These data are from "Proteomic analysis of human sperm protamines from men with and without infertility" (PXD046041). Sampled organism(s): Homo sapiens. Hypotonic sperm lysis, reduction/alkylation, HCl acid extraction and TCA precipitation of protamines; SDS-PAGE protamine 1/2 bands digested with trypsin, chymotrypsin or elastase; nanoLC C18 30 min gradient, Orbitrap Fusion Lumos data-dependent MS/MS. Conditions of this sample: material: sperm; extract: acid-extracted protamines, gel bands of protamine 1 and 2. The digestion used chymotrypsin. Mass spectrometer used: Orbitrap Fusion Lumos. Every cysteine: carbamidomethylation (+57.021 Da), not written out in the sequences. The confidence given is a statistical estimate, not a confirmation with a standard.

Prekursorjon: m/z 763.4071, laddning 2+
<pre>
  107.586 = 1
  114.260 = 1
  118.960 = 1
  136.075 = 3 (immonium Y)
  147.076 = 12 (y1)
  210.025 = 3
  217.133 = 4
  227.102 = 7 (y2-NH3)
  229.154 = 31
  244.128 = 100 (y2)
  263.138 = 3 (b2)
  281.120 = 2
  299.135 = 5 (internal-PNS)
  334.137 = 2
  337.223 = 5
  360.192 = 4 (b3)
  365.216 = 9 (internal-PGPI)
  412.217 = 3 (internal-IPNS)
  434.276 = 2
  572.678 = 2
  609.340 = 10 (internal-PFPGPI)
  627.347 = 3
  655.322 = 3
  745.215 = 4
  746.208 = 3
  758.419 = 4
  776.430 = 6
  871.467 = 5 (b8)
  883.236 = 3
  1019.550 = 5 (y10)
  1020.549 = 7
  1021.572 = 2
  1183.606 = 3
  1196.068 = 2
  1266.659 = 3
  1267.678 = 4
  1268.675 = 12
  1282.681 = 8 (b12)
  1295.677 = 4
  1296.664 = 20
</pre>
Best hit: VYPFPGPIPNSLPQ (probable, 90%)
Formula: C74H108N16O19
Calculated monoisotopic mass: 1524.7977 Da
Precursor mass error: +1.3 ppm
Matched intensity: 56%
Cleavages seen: 6 of 13
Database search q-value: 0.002
Cleavage: one end was not made by the enzyme
Stretches of unproven order: V1-Y2, P5-I8, P9-L12